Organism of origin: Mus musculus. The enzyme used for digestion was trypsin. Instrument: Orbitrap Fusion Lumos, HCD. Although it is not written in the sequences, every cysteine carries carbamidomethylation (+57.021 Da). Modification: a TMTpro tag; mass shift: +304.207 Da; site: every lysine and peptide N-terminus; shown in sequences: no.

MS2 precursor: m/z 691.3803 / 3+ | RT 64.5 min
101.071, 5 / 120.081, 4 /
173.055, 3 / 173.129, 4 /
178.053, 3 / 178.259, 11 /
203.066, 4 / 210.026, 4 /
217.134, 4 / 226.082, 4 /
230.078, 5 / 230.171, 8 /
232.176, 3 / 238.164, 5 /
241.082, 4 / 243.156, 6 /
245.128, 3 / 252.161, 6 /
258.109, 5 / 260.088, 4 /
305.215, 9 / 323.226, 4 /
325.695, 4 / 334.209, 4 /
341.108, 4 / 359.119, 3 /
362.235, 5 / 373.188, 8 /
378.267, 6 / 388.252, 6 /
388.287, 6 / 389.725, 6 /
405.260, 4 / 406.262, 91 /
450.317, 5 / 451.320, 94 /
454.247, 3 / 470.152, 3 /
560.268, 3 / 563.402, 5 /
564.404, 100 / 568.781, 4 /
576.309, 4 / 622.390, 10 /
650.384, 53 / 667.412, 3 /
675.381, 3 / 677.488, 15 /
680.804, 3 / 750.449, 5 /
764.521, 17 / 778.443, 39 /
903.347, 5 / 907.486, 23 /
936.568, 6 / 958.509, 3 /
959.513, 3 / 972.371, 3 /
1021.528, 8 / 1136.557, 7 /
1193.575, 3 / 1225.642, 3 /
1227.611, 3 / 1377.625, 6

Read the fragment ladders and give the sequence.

Converting the precursor at m/z 691.3803 (3+) to neutral mass gives 2071.119 Da.

The y series goes from the C-terminus, and its starting value is water plus a proton (19.018):
y1 451.320: +432.302 = K(+304.21)
y2 564.404: +113.084 = L/I
y3 677.488: +113.084 = L/I
y4 764.521: +87.033 = S
y6 936.568: +172.047 = tentatively D + G, order unknown
End of the y ladder to MH+: 1135.56 = residues left unassigned

The b ions, taken from the N-terminus, build up from a proton (1.007):
b1 406.262: +405.255 = T with the terminal +304.21
b3 650.384: +244.122 = tentatively F + P, or L/I + M, order unknown
b4 778.443: +128.059 = Q
b5 907.486: +129.043 = E
b6 1021.528: +114.042 = N
b7 1136.557: +115.029 = D
b8 1193.575: +57.018 = G

Between the cleavages of b 1193.575 and y 764.521, by the precursor mass: 115.04 = D

Together the steps give T[244.122]QENDGDSLLK, with each open stretch written as its mass. Mass does not tell L from I, so L stands for either.

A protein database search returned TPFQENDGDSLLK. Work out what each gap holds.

- PF: calculated 244.121, observed 244.122
The peptide's calculated mass is 2071.108 Da.

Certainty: high
Fragment matches: y2+ (564.40); y1+ (451.32); b1+ (406.26); b3+ (650.38); b4+ (778.44); b5+ (907.49); y4+ (764.52); y3+ (677.49); a3+ (622.39); tag ion (305.22); b6+ (1021.53); PFQ internal (373.19); b7+ (1136.56); b10-H2O+ (1377.63); y6+ (936.57); a1+ (378.27); a4+ (750.45); QE internal (258.11); imm(Q) (101.07); ND internal (230.08); DS internal (203.07); imm(F) (120.08); END-H2O internal (341.11); PF-CO internal (217.13); GDS internal (260.09); PF internal (245.13); DG internal (173.06); END internal (359.12); b8+ (1193.58)